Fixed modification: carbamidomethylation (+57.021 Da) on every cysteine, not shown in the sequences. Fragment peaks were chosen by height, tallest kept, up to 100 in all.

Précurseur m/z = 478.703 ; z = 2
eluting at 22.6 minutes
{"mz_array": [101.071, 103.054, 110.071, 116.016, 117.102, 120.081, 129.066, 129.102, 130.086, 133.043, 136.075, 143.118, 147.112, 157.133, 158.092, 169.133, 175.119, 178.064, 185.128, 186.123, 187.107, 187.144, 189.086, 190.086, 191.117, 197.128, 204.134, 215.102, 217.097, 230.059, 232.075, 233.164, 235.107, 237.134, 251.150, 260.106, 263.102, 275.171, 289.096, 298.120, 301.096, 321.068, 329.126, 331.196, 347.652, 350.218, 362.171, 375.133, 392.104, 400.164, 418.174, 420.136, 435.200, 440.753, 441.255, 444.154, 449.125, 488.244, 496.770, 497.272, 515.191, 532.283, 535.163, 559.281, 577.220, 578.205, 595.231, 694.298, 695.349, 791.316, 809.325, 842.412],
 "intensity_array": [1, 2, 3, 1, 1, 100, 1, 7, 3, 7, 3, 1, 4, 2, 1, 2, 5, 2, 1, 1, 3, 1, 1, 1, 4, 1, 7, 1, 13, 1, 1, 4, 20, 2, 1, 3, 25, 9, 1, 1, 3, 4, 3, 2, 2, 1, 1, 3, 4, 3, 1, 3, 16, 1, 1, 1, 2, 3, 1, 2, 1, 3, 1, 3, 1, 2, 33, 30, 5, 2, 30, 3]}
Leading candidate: FDVCCAGK (prob. 99%)
Calculated mass: 955.3892 Da
Bond coverage: 7 of 7
Annotation:
101.071 → AG-CO internal
120.081 → imm F
129.066 → AG internal
129.102 → y1-H2O
130.086 → y1-NH3
133.043 → imm C(cam)
147.112 → y1
186.123 → y2-H2O
187.107 → y2-NH3
204.134 → y2
215.102 → DV internal
232.075 → CA internal
235.107 → a2
260.106 → VC internal
263.102 → b2
275.171 → y3
289.096 → CAG internal
298.120 → y5++
321.068 → CC internal
347.652 → y6++
362.171 → b3
375.133 → DVC internal
392.104 → CCA internal
418.174 → y4-NH3
420.136 → VCC internal
435.200 → y4
449.125 → CCAG internal
535.163 → DVCC internal
578.205 → y5-NH3
595.231 → y5
694.298 → y6
791.316 → y7-H2O
809.325 → y7

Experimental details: Source organism: Actinia fragacea. Recorded for this sample: material: nematocysts; extract: SDT buffer protein extract, trypsin digest. The protease used was trypsin. Spectrometer: Q Exactive HF.